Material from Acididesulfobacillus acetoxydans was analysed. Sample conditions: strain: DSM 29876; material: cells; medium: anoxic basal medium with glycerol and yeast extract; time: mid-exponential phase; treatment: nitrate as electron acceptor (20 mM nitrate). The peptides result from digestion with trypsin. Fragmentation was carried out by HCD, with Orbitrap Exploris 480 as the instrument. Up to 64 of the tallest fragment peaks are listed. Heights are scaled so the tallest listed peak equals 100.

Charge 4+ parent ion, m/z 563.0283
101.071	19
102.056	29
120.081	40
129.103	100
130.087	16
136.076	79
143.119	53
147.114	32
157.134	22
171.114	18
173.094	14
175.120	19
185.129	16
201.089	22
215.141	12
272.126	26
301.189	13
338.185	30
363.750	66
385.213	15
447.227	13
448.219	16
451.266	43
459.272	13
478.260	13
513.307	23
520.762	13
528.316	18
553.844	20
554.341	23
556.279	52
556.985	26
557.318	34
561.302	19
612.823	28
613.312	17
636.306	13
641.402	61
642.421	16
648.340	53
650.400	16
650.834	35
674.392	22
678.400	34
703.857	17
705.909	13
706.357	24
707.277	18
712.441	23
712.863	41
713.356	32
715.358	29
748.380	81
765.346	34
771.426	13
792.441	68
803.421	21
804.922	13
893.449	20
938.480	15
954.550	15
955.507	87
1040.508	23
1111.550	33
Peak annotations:
147.114 y1
385.213 y3
954.550 y8
650.834 y11 2+
715.358 y12 2+
707.277 b6
129.103 y1-H2O
130.087 y1-NH3
706.357 y12-H2O 2+
215.141 a2
101.071 immonium Q
102.056 immonium E
120.081 immonium F
Peptide call: IEDSFDIESMQALEKQHTK
Conf.: good
Precursor error: +7.1 ppm | Matched intensity: 20% | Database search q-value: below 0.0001 | Species: Acididesulfobacillus acetoxydans | Residues whose order the peaks leave open: I1-D6, S9-Q11, A12-Q16, H17-T18